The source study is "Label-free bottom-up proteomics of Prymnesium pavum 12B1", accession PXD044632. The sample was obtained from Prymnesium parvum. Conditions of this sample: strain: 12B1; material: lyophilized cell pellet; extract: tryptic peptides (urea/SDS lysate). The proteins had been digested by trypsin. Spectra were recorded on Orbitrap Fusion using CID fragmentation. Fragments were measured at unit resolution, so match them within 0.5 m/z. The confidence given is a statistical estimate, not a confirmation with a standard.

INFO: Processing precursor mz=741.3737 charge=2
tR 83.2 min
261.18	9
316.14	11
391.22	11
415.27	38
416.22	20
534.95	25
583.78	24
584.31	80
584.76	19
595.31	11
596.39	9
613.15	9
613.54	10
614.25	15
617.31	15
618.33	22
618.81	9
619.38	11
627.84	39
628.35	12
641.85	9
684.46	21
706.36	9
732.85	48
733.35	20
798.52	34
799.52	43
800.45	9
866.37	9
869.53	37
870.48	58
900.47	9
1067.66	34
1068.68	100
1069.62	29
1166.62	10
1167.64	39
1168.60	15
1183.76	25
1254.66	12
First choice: DLSPTVYTTITDR (fairly confident)
Modifications: none | Formula: C64H104N16O24 | Mass error: -5.5 ppm | Explained intensity: 18% | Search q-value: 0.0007 | Species: Prymnesium parvum | Precursor neutral mass: 1480.733 Da | Residues whose order the peaks leave open: D1-S3, P4-V6, T8-I10, T11-R13
Identified fragments: 391.22: y3+, 706.36: y6+, 869.53: y7+, 1166.62: y10+, 583.78: y10++, 316.14: b3+, 613.54: b6+, 595.31: b6-H2O+, 732.85: prec-H2O++